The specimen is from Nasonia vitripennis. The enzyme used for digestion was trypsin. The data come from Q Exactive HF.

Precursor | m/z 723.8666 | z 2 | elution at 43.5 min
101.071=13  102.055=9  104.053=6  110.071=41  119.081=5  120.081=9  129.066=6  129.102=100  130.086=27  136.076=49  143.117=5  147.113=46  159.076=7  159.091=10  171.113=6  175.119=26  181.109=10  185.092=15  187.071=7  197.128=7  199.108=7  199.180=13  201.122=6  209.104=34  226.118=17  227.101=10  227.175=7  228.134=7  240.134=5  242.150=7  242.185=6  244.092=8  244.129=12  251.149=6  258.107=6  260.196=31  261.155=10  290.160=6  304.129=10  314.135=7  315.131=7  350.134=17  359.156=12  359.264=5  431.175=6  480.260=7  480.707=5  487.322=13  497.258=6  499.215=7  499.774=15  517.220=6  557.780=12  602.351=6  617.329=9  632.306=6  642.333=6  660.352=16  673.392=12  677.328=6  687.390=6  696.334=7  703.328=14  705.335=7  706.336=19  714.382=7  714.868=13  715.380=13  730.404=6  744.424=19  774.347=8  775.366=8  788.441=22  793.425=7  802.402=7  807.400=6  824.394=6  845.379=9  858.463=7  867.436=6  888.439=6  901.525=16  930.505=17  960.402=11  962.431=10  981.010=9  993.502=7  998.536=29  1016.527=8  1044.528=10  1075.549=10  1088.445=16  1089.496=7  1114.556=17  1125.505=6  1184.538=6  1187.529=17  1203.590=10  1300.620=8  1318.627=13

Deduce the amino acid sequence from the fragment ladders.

Precursor at m/z 723.8666 and 2+, hence neutral mass 1445.719 Da.

y ladder, starting at 19.018 for water plus a proton, read from the C-terminus:
y1 147.113: +128.095 = K
y2 260.196: +113.083 = L/I
y3 359.264: +99.068 = V
y4 487.322: +128.058 = Q
y5 602.351: +115.029 = D
y6 673.392: +71.041 = A
y7 744.424: +71.032 = A
y8 930.505: +186.081 = W
y(n) 1203.590: +273.085 = a gap, left open
y(n) 1318.627: +115.037 = D
Subtracting the last y ion from MH+: 128.10 = K

b series | from N-terminus | start H+ (1.007):
b2 244.129: +243.122 = a gap that may be D + K, or R + S (this step gives no order)
b3 359.156: +115.027 = D
b5 517.220: +158.064 = a gap that may be A + S, or G + T (this step gives no order)
b7 774.347: +257.127 = a gap that may be A + W, or E + K (this step gives no order)
b8 845.379: +71.032 = A
b9 960.402: +115.023 = D
b11 1187.529: +227.127 = a gap that may be A + R, or L/I + N, or Q + V (this step gives no order)
b12 1300.620: +113.091 = L/I
Gap between the last b ion and the whole peptide (MH+, less water): 128.10 = K

Partial sequence: KDD[gap 158.064]WAADQVLK. L is written for L/I.

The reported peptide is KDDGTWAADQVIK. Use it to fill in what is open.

GT accounts for the 158.064 gap (calc. 158.069).
Whole peptide: calculated 1445.715 Da, measured 1445.719.

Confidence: 99%
Interpreted peaks: y1-H2O 129.102 | y1 147.113 | y2 260.196 | y1-NH3 130.086 | y7 744.424 | b11 1187.529 | b2-H2O 226.118 | y8 930.505 | y4 487.322 | y12 1318.627 | precursor-H2O++ 714.868 | immonium Q 101.071 | b3 359.156 | y6 673.392 | b2 244.129 | b9 960.402 | b2-NH3 227.101 | immonium W 159.091 | y11 1203.590 | b8 845.379 | b7 774.347 | b12 1300.620 | internal ADQ 315.131 | b5-H2O 499.215 | y5 602.351 | b5 517.220 | internal AAD 258.107 | y2-H2O 242.185 | y3 359.264 | b9++ 480.707